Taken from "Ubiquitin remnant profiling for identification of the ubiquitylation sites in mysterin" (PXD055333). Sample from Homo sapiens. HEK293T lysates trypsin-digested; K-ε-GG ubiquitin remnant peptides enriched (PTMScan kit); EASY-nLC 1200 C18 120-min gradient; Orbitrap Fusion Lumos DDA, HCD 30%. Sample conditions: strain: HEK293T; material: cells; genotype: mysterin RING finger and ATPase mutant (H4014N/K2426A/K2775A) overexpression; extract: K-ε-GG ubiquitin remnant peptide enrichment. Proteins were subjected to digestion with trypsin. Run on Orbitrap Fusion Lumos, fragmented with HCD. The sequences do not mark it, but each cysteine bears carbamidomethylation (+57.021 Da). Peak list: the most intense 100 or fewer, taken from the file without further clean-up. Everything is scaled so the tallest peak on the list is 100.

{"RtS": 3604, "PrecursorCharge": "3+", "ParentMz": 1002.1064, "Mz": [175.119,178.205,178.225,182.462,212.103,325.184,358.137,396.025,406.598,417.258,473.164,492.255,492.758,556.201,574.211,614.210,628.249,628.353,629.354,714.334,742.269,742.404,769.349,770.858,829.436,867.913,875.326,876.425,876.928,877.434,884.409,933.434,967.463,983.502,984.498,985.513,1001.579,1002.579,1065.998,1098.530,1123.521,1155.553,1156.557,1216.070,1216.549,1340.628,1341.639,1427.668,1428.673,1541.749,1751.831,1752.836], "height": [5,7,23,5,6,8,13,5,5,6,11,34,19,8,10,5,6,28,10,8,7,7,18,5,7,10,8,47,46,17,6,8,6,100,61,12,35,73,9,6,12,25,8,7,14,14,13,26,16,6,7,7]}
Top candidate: NDQDTWDYTNPNLSGQGDPGSNPNK(gg)R
Confidence: 0.99
Close rivals: -
Theoretical neutral mass: 3003.2979 Da
Explained intensity: 70%
Backbone bonds with an ion: 16 of 25
Organism: Homo sapiens
Neutral mass: 3003.297 Da
Order taken from the database: N1-Q3, W6-D7, Y8-T9, P11-L13, G15-Q16, P19-G20, P23-N24
Fragment matches: y_1 (175.12) | NP internal (212.10) | b_3 (358.14) | y_2 (417.26) | b_4 (473.16) | y_8²⁺ (492.26) | y_8²⁺ isotope (492.76) | b_5-H2O (556.20) | b_5 (574.21) | y_4 (628.35) | y_4 isotope (629.35) | y_13²⁺ (714.33) | b_6-H2O (742.27) | y_5 (742.40) | y_6 (829.44) | y_16-NH3²⁺ (867.91) | b_7 (875.33) | y_16²⁺ (876.43) | y_16²⁺ isotope (876.93) | y_16²⁺ 2nd isotope (877.43) | y_17²⁺ (933.43) | y_8 (983.50) | y_8 isotope (984.50) | y_9 (1098.53) | y_10 (1155.55) | y_10 isotope (1156.56) | y_21²⁺ (1216.07) | y_12 (1340.63) | y_12 isotope (1341.64) | y_13 (1427.67) | y_13 isotope (1428.67) | y_16 (1751.83) | y_16 isotope (1752.84)